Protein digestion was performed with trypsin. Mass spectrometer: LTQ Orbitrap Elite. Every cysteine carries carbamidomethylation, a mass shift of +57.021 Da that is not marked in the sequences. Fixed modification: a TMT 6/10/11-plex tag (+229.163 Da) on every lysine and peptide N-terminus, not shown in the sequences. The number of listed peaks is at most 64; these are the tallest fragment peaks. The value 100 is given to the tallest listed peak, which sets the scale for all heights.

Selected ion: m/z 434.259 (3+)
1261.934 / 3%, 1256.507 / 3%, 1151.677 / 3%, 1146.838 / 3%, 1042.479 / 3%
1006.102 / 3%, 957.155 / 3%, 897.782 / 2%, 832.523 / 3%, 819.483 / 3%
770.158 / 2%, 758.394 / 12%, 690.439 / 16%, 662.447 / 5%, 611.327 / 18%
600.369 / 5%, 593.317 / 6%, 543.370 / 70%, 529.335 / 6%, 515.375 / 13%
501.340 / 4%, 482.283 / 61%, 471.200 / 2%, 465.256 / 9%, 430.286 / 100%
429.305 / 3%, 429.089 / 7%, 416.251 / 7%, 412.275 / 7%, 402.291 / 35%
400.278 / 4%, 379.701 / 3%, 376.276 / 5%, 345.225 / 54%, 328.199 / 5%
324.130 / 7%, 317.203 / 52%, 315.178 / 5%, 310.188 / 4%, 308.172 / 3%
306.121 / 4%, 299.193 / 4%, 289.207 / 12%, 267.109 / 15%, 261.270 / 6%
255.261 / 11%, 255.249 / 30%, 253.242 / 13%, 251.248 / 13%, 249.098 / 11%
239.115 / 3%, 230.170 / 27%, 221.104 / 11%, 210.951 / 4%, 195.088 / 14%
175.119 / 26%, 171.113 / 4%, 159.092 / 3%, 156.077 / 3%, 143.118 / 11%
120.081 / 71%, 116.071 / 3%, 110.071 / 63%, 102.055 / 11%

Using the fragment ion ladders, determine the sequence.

For the precursor at m/z 434.259 in charge state 3+, the neutral mass is 1299.755 Da.

The y series is read from the C-terminus and starts from water plus a proton (19.018):
y1 175.119: +156.101 = R
y3 345.225: +170.106 = a gap that fits A + V, or G + L/I (order open)
y4 482.283: +137.058 = H
y5 611.327: +129.044 = E
y6 758.394: +147.067 = F
The last y ion falls 542.37 short of MH+, which corresponds to residues not identified by this step

b fragments, read from the N-terminus, starting with one proton (1.007):
b1 317.203: +316.196 = S with the terminal +229.16
b2 430.286: +113.083 = L/I
b3 543.370: +113.084 = L/I
b4 690.439: +147.069 = F
b5 819.483: +129.044 = E

These singly charged ions give only part of the sequence: SLLFEH<gap 170.106>R. L = Leu or Ile.

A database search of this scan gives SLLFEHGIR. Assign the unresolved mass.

GI weighs 170.106, for the gap of 170.106.
The peptide's calculated mass is 1299.750 Da.

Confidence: secure, 99%
Fragment ions:
- 175.119: y1
- 345.225: y3
- 482.283: y4
- 611.327: y5
- 758.394: y6
- 379.701: y6^2
- 317.203: b1
- 430.286: b2
- 543.370: b3
- 690.439: b4
- 819.483: b5
- 328.199: y3-NH3
- 465.256: y4-NH3
- 593.317: y5-H2O
- 412.275: b2-H2O
- 289.207: a1
- 402.291: a2
- 515.375: a3
- 662.447: a4
- 143.118: internal-GI-CO
- 171.113: internal-GI
- 195.088: internal-HG
- 239.115: internal-EH-CO
- 249.098: internal-EH-H2O
- 267.109: internal-EH
- 306.121: internal-EHG-H2O
- 308.172: internal-HGI
- 324.130: internal-EHG
- 471.200: internal-FEHG
- 102.055: Imm-E
- 110.071: Imm-H
- 120.081: Imm-F
- 230.170: whole tag